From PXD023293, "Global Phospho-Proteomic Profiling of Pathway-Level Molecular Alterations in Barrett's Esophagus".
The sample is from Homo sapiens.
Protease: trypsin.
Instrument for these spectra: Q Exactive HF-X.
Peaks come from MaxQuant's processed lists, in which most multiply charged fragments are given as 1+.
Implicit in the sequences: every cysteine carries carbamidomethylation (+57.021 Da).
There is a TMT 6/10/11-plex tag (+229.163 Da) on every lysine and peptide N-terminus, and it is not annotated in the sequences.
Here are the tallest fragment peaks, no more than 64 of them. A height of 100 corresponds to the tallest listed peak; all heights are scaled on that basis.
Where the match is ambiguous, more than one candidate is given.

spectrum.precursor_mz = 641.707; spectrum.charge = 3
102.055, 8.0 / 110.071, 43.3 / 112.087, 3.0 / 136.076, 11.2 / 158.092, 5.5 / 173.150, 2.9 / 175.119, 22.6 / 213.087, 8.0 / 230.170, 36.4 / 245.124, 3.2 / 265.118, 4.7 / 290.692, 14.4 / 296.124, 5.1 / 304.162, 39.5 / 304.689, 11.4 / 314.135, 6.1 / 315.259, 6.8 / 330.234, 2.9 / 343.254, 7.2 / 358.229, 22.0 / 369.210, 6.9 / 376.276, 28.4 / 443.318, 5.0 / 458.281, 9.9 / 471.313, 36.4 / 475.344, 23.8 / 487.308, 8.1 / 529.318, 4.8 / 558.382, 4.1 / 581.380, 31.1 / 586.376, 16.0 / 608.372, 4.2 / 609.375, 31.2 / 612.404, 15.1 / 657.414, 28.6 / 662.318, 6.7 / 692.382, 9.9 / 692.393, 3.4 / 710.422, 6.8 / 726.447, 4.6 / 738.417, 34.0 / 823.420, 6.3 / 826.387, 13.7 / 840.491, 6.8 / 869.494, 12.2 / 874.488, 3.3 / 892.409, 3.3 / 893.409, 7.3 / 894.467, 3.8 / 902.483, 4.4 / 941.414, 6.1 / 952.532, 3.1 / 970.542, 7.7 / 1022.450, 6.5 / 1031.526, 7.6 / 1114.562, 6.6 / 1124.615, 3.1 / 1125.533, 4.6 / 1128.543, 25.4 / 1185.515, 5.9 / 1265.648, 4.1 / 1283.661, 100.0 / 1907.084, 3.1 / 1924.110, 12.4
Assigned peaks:
  376.276 y1
  475.344 y2
  612.404 y3
  726.447 y4
  840.491 y5
  343.254 b1
  487.308 b3
  586.376 b4
  657.414 b5
  869.494 b7
  970.542 b8
  952.532 b8-H2O
  315.259 a1
  558.382 a4
  296.124 int. PDT-H2O
  314.135 int. PDT
  110.071 Imm-H
  230.170 cleaved tag
Leading candidate: IGSVAPDTINNHVK (prob. 0.99)
Molecular formula: C79[13C]8H145N21[15N]2O25
Calculated monoisotopic mass: 1922.0991 Da
Bond coverage: 11 of 13
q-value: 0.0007
Protein match: Nuclear receptor-binding protein (NRBP1, Q9UHY1)
Order not shown by the fragments: G2-S3, P6-D7